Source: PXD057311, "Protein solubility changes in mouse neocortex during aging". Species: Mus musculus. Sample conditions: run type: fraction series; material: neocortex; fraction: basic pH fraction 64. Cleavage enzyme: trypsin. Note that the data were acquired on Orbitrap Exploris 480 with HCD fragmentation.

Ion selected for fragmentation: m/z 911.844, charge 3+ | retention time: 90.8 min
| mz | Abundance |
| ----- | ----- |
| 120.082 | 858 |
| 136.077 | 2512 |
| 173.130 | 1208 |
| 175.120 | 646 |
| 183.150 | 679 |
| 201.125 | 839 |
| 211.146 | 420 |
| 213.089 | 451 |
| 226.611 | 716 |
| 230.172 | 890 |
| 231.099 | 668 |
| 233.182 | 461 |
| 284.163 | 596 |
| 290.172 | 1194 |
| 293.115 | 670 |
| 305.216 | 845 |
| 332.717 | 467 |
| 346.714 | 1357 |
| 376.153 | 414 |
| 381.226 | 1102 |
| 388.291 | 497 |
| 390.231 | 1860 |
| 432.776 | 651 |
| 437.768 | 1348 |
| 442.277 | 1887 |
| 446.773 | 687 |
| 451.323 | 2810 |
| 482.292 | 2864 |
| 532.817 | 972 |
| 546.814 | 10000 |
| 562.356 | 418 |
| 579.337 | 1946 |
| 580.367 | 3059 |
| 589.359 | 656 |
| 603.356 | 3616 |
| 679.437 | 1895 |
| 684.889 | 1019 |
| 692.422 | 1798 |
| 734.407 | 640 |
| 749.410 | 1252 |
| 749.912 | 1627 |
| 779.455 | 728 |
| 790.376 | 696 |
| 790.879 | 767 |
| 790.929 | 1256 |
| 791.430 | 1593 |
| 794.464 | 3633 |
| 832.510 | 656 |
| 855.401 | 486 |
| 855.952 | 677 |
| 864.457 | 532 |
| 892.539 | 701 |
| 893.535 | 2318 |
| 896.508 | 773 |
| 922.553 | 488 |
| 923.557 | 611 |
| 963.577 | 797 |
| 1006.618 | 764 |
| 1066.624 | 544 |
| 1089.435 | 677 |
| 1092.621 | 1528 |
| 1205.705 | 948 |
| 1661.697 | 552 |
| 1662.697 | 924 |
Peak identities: 451.323 = y1 +K(+304.21), 580.367 = y2 +E, 679.437 = y3 +V, 794.464 = y4 +D, 893.535 = y5 +V, 1006.618 = y6 +L, 442.277 = b1 +(+304.21)-H, 579.337 = b2 +H, 290.172 = b2++, 692.422 = b3 +I, 346.714 = b3++, 779.455 = b4 +S, 390.231 = b4++, 892.539 = b5 +I, 446.773 = b5++, 963.577 = b6 +A, 482.292 = b6++, 1092.621 = b7 +E, 546.814 = b7++, 1205.705 = b8 +I, 603.356 = b8++, 684.889 = b9++ +Y, 749.410 = b10++ +E, 864.457 = b12++ +TE, 562.356 = y2-H2O, 381.226 = b4-H2O++, 437.768 = b5-H2O++, 790.929 = b11-H2O++, 173.130 = IS-CO internal, 201.125 = IS internal, 213.089 = ET-H2O internal, 231.099 = ET internal, 293.115 = YE internal, 136.077 = Imm-Y, 305.216 = cleaved tag, 749.912 = b10++ isotope, 791.430 = b11-H2O++ isotope
Sequence: (+304.21)-HHISIAEIYETELVDVEK(+304.21)
Confidence in the match: almost certain, 99%
Other possibilities: none close
Share of listed intensity explained: 79%
Cleavages seen: 16 of 17
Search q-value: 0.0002
Protein's organism: Mus musculus
Order taken from the database: T11-E12